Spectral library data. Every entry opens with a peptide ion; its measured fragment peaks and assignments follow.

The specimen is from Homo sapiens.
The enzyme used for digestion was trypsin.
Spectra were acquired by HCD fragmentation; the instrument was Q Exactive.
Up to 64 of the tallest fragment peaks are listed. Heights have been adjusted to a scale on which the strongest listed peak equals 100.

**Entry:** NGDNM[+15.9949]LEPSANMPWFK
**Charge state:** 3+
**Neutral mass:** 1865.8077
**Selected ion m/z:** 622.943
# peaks
120.08 : 25 "Imm-F"
129.10 : 20 "y1-H2O+"
130.09 : 11 "y1-NH3+"
136.08 : 13
141.10 : 5
145.06 : 8
147.11 : 23 "y1+"
157.10 : 9
159.09 : 16 "Imm-W"
170.09 : 6
173.06 : 6
175.12 : 11
185.09 : 6
186.09 : 7
187.14 : 17
199.18 : 6
201.12 : 7
215.14 : 7
235.11 : 10
256.14 : 10
260.14 : 8
270.12 : 5
272.16 : 10
284.14 : 25
285.63 : 7
288.13 : 21
289.16 : 13 "y4++"
294.18 : 32 "y2+"
335.14 : 13
350.15 : 15
352.17 : 15
364.15 : 11
370.17 : 6 "internal PSAN"
412.23 : 6
431.21 : 11 "internal PWF"
440.23 : 9
480.26 : 12 "y3+"
485.16 : 9
500.25 : 5
530.75 : 6 "y9-NH3++"
538.78 : 14
539.26 : 10 "y9++"
555.24 : 6
577.31 : 100 "y4+"
584.27 : 7
612.26 : 14
695.42 : 6
699.29 : 6
708.35 : 16 "y5+"
709.27 : 6
710.26 : 9
727.29 : 51
822.40 : 20 "y6+"
832.43 : 7
893.36 : 9
893.44 : 9 "y7+"
911.37 : 8
980.46 : 8 "y8+"
982.40 : 9
984.48 : 6
1060.49 : 7 "y9-NH3+"
1076.56 : 5
1077.51 : 15 "y9+"
1096.45 : 10
$$$$
Confidence: almost certain